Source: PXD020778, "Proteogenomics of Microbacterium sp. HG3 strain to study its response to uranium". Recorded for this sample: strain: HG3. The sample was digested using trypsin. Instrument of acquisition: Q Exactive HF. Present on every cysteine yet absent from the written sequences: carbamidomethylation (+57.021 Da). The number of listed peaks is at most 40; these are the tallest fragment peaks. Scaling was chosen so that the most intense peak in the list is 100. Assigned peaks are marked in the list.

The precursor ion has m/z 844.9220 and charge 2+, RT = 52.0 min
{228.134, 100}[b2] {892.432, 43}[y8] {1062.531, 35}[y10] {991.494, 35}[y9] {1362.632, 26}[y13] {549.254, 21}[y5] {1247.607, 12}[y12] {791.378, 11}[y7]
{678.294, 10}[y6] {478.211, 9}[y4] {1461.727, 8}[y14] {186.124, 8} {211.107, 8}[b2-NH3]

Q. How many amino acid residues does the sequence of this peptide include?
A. The peptide is 16 residues long.

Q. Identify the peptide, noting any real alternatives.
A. LNVDGQAVTLEASDEK
Confidence in the match: 99%

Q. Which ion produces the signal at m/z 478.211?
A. The annotation at m/z 478.211 is y4, which stands for the last 4 residues (SDEK), charge 1+.